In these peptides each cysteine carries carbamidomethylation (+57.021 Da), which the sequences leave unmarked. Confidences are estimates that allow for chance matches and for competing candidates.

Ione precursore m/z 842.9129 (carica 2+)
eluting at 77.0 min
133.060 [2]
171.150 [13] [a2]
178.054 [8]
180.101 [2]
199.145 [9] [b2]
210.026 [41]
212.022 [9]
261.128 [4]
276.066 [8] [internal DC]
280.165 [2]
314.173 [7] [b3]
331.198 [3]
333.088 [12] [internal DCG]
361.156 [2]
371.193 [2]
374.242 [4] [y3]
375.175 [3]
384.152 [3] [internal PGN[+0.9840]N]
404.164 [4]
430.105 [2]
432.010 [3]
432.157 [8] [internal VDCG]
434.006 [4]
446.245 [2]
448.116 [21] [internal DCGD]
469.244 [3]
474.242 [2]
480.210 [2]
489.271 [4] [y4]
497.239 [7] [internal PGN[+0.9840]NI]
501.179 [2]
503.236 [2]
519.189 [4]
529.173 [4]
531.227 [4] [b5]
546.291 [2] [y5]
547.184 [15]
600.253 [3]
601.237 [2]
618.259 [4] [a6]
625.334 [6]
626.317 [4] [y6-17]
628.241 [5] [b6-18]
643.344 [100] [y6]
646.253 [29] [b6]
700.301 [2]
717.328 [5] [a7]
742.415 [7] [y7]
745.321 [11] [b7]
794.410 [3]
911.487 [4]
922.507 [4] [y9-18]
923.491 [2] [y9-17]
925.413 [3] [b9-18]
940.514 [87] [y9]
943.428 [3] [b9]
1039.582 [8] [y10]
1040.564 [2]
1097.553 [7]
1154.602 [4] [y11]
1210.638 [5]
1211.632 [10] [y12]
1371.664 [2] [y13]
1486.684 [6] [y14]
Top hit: VVDCGDVPTVPGN[+0.9840]NIK
Certainty: 98%
Mods: deamidation on N13
Monoisotopic mass: 1683.8138 Da
Mass error: -1.5 ppm
Matched intensity: 71%
Bond coverage: 11 of 15
Measured neutral mass: 1683.811 Da

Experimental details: Proteins were cut into peptides with trypsin. MS instrument: Q Exactive.